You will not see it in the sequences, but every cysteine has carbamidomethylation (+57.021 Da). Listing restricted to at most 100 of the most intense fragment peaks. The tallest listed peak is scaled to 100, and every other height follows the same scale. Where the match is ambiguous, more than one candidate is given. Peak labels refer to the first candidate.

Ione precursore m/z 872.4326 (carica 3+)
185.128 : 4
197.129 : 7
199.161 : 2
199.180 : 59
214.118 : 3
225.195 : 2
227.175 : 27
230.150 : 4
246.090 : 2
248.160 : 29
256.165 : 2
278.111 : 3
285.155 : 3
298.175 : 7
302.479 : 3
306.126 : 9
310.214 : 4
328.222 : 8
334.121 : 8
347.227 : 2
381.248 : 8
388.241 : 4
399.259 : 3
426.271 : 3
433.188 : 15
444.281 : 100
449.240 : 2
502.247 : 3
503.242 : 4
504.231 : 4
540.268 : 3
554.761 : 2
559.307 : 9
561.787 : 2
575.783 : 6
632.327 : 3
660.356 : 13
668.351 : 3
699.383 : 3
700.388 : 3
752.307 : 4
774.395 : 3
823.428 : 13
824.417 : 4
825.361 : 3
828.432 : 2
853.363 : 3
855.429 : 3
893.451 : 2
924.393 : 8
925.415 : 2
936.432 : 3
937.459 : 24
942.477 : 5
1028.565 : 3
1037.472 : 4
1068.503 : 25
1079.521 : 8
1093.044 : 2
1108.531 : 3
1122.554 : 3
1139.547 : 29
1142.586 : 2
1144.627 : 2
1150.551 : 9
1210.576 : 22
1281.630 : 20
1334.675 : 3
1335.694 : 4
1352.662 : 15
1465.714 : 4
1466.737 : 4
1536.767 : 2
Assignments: 185.13 -> AL internal | 197.13 -> PV internal | 199.18 -> a2 | 214.12 -> AAA internal | 227.18 -> b2 | 230.15 -> y2-H2O | 246.09 -> MN internal | 248.16 -> y2 | 256.17 -> ALA internal | 278.11 -> NY internal | 285.16 -> AAAA internal | 298.18 -> PVT internal | 310.21 -> b3-H2O | 328.22 -> b3 | 347.23 -> y3 | 381.25 -> b4-H2O | 399.26 -> b4 | 426.27 -> y4-H2O | 444.28 -> y4 | 449.24 -> ITAY internal | 540.27 -> b10++ | 559.31 -> y5 | 575.78 -> b11++ | 632.33 -> b12++ | 660.36 -> y6 | 699.38 -> b6 | 774.40 -> b16++ | 823.43 -> y7 | 828.43 -> b7 | 937.46 -> y8 | 942.48 -> b9 | 1068.50 -> y9 | 1079.52 -> b10 | 1139.55 -> y10 | 1150.55 -> b11 | 1210.58 -> y11 | 1281.63 -> y12 | 1334.68 -> b13 | 1352.66 -> y13 | 1465.71 -> y14 | 1536.77 -> y15
Best hit: LITAYHEGGHALAAAAMNYTDPVTK [0.99]
Molecular formula: C116H179N31O36S
Precursor error: -3.4 ppm
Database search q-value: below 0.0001
Protein match: ATP-dependent zinc metalloprotease FtsH (ftsH, A0ACD4B7K3)
Order not shown by the fragments: Y5-H6, T24-K25

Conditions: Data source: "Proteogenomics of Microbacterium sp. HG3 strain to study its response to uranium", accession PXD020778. The sample was prepared from Microbacterium sp. Recorded for this sample: strain: HG3. Proteins were digested with trypsin. Which instrument? Q Exactive HF.